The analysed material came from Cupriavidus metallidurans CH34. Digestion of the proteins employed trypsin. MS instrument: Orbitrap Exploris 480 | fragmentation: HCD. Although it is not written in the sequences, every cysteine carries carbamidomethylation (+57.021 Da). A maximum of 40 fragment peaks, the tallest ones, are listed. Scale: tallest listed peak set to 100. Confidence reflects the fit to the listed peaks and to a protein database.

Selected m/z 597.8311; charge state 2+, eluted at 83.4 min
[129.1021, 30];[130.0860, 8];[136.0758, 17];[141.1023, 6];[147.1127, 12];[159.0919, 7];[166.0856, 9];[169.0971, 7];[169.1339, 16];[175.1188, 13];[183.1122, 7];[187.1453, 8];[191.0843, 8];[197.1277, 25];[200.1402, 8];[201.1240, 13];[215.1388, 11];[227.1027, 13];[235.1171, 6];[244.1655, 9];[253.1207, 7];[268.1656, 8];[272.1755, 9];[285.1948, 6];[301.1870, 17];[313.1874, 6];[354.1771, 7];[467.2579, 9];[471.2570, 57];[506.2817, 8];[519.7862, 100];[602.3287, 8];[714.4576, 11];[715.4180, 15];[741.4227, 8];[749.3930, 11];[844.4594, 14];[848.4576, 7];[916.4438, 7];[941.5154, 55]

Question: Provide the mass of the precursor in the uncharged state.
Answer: Result 1193.648 Da; calc: (m/z − 1.00728) × 2.

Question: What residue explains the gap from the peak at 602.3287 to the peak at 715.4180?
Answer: The observed gap, 113.0893, agrees with the residue mass of leucine or isoleucine (L/I), 113.0841.

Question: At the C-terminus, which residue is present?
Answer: K, that is, lysine.

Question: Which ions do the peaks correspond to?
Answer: y1 (147.1127), y2 (244.1655), y3 (301.1870), y6 (602.3287), y7 (715.4180), y8 (844.4594), y9 (941.5154), y9^2 (471.2570), y10^2 (519.7862), y1-17 (130.0860), a2 (129.1021), int VP-28 (169.1339), int VP (197.1277), int PE (227.1027), int IGP (268.1656)

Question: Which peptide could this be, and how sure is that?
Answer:
1. GVPPEIMGIGPK - 99%

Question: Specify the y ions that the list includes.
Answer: y1, y2, y3, y6, y7, y8, y9 and y10.